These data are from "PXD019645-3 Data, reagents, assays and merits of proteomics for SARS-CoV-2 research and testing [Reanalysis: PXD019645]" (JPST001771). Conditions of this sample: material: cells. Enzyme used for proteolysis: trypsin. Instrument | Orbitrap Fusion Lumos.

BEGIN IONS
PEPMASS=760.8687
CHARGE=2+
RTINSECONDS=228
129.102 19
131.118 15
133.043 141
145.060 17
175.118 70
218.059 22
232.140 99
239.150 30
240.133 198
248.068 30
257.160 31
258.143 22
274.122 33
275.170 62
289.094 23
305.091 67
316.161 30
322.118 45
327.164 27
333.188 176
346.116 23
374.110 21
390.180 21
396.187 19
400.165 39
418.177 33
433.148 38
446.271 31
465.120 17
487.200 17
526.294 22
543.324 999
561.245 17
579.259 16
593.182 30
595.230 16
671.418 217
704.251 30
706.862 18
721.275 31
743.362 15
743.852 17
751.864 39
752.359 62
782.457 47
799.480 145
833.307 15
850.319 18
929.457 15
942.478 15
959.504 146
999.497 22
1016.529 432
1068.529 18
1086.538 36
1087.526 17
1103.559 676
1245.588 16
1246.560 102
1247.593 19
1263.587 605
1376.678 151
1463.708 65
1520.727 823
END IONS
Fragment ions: {"y1 +R": 175.12, "y2 +G": 232.14, "y3 +T": 333.19, "y4 +I": 446.27, "y5 +P": 543.32, "y6 +K": 671.42, "y7 +Q": 799.48, "y8 +C[+57.0215]": 959.50, "y9 +G": 1016.53, "y10 +S": 1103.56, "y11 +C[+57.0215]": 1263.59, "y12 +L": 1376.68, "y13 +S": 1463.71, "b2 +GS": 145.06, "b3 +L": 258.14, "b4 +C[+57.0215]": 418.18, "b8": 850.32, "y3-17": 316.16, "y5-17": 526.29, "y7-17": 782.46, "y8-17": 942.48, "y9-17": 999.50, "y10-17": 1086.54, "y11-18": 1245.59, "y11-17": 1246.56, "b3-18": 240.13, "b4-18": 400.17, "b5-18": 487.20, "b7-18": 704.25, "a4": 390.18, "precursor-18^2": 751.86, "precursor-17^2": 752.36, "precursor": 1520.73, "internal-GC[+57.0215]": 218.06, "internal-C[+57.0215]S": 248.07, "internal-QK": 257.16, "internal-LC[+57.0215]": 274.12, "internal-C[+57.0215]Q": 289.09, "internal-C[+57.0215]SG": 305.09, "internal-GC[+57.0215]Q": 346.12, "internal-SGC[+57.0215]Q": 433.15, "internal-C[+57.0215]SGC[+57.0215]": 465.12, "imm(C(cam))": 133.04}
Putative IDs:
* GSLC[+57.0215]SGC[+57.0215]QKPITGR [0.99]
Formula: C60H105N21O21S2 | Calculated monoisotopic mass: 1519.7235 Da | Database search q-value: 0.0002 | Neutral mass: 1519.723 Da